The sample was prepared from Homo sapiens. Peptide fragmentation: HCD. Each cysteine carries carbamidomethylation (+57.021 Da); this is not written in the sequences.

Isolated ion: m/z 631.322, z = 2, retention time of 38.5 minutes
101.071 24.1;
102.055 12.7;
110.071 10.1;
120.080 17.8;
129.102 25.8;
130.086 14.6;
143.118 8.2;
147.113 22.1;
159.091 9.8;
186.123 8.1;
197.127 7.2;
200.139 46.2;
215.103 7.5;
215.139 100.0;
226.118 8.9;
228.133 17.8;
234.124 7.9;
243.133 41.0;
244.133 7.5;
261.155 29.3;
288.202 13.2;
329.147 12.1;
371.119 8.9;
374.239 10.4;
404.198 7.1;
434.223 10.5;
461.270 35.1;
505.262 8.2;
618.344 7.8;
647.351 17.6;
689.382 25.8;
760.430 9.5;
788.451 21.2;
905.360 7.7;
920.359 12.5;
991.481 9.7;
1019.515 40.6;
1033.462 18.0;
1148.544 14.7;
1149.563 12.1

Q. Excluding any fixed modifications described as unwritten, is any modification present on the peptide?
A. No, there is none to report.

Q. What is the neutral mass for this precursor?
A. (m/z − 1.00728) × 2 = 1260.629 Da.

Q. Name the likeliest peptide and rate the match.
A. LEGSDLWSLNK (0.99)

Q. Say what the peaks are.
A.
| m/z | ion |
|---|---|
| 215.139 | a2 |
| 200.139 | int. LN-CO |
| 243.133 | b2 |
| 1019.515 | y9 |
| 461.270 | y4 |
| 261.155 | y2 |
| 129.102 | y1-H2O |
| 147.113 | y1 |
| 228.133 | int. LN |
| 647.351 | y5 |
| 1148.544 | y10 |
| 130.086 | y1-NH3 |
| 102.055 | imm E |
| 374.239 | y3 |
| 159.091 | imm W |
| 760.430 | y6 |
| 244.133 | y2-NH3 |